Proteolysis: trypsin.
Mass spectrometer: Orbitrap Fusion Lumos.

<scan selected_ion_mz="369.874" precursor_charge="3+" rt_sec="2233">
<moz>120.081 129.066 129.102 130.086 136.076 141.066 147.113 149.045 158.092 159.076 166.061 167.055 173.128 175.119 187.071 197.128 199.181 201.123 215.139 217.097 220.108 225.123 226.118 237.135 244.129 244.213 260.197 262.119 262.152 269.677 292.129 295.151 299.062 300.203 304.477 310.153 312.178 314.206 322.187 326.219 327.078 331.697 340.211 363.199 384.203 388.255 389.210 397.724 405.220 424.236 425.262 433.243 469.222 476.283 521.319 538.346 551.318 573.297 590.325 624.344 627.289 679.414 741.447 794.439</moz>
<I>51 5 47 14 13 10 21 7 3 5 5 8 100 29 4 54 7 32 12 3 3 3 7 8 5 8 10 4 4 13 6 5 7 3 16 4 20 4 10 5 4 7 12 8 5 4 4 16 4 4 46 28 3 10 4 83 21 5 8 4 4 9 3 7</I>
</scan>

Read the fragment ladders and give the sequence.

The precursor is at m/z 369.874, its charge is 3+, and its neutral mass is 1106.600 Da.

y-ion series, C-terminus onward, starting at 19.018 (water plus a proton):
y1 147.113: +128.095 = K
y2 260.197: +113.084 = L/I
y3 388.255: +128.058 = Q
y4 551.318: +163.063 = Y
y5 679.414: +128.096 = K
y6 794.439: +115.025 = D
From the final y ion to the full peptide (MH+): 313.17 = an unread stretch

Putting the steps together: [gap 313.17]DKYQLK. This is not a full sequence. L is written for L/I.

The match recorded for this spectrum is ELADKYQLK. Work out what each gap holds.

313.17 = ELA (calculated 313.164)
Peptide mass: 1106.597 Da (calculated).

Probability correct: 0.99
Labelled peaks: 129.102: y1-H2O, 130.086: y1-NH3, 136.076: Y immonium, 147.113: y1, 215.139: a2, 225.123: b2-H2O, 260.197: y2, 331.697: y5-NH3 2+, 340.211: y5 2+, 388.255: y3, 389.210: y6-NH3 2+, 397.724: y6 2+, 424.236: y7-H2O 2+, 433.243: y7 2+, 551.318: y4, 679.414: y5, 794.439: y6